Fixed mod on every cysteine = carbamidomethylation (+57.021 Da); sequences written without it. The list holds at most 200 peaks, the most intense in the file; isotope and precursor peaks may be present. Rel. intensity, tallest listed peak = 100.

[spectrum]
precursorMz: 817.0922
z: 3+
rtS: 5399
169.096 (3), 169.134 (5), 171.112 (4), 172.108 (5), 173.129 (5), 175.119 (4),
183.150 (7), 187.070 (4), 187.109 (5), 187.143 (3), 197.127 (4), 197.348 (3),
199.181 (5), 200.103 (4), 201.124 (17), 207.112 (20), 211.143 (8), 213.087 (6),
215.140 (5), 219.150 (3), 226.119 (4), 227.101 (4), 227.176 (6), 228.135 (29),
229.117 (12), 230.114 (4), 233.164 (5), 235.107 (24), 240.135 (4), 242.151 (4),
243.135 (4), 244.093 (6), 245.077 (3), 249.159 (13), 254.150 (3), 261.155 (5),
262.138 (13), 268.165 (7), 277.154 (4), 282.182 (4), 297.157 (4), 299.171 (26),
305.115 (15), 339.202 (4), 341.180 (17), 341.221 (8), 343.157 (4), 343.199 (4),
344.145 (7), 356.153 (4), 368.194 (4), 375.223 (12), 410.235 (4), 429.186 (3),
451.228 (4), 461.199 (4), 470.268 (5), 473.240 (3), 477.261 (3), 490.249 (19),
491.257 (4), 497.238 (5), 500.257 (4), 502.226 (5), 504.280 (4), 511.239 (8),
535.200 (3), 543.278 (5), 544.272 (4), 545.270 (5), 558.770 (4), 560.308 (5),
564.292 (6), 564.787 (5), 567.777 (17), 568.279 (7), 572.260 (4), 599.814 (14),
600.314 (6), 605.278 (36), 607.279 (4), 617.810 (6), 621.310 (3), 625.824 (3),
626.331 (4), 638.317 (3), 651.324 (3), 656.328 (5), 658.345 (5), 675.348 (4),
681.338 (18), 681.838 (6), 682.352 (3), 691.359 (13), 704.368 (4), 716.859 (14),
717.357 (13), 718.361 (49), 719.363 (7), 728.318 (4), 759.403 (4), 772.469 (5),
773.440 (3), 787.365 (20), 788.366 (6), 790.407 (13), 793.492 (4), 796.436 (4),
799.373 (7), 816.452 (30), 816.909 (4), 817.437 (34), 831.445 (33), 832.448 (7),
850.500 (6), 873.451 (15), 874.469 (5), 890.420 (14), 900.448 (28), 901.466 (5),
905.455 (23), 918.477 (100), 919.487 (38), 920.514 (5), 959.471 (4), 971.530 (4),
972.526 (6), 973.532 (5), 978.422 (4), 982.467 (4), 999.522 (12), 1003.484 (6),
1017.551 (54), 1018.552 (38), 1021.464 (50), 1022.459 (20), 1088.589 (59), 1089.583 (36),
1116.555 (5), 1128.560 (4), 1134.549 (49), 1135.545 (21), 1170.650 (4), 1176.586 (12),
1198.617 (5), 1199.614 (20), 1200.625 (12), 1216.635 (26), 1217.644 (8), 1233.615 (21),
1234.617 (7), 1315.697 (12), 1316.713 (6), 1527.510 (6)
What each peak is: 262.14 y2 +DK | 375.22 y3 +L | 490.25 y4 +D | 605.28 y5 +D | 718.36 y6 +L | 831.45 y7 +L | 918.48 y8 +S | 1017.55 y9 +V | 1088.59 y10 +A | 1216.64 y11 +Q | 1315.70 y12 +V | 235.11 b2 +FS | 890.42 b8 | 1021.46 b9 +M | 511.24 b9++ | 1134.55 b10 +I | 567.78 b10++ | 1233.62 b11 +V | 681.34 b12++ +Q | 716.86 b13++ +A | 451.23 y8-NH3++ | 999.52 y9-H2O | 1198.62 y11-H2O | 1199.61 y11-NH3 | 599.81 y11-H2O++ | 502.23 b9-H2O++ | 558.77 b10-H2O++ | 207.11 a2 | 169.10 VS-H2O internal | 171.11 AV internal | 172.11 QA-CO internal | 173.13 SL-CO internal | 187.11 VS internal | 199.18 LL-CO internal | 200.10 QA internal | 201.12 SL internal | 213.09 PD internal | 227.18 LL internal | 228.14 VQ internal | 229.12 LD internal | 299.17 VQA internal | 341.18 PDK internal | 343.20 DKV internal | 344.15 LDD internal | 656.33 PDKVDT internal | 491.26 y4 13C | 568.28 b10++ 13C | 600.31 y11-H2O++ 13C | 681.84 b12++ 13C | 717.36 b13++ 13C | 719.36 y6 13C | 832.45 y7 13C | 919.49 y8 13C | 1018.55 y9 13C | 1022.46 b9 13C | 1089.58 y10 13C | 1135.55 b10 13C | 1200.63 y11-NH3 13C | 1217.64 y11 13C | 1234.62 b11 13C
Likeliest peptide: FSPDKVDTMIVQAVSLLDDLDK
Confidence: high, 99%
Mods: none; Elemental formula: C108H177N25O37S; Monoisotopic mass: 2448.2458 Da; Share of listed intensity explained: 65%; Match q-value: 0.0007

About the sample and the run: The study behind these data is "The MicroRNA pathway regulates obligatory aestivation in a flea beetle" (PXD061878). The material is from Psylliodes chrysocephalus. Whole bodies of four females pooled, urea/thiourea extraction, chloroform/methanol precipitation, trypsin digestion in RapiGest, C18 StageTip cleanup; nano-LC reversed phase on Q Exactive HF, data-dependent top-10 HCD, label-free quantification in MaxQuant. Conditions of this sample: material: whole body, adult females (pool of 4). Proteins were digested with trypsin. Precursors were fragmented using HCD.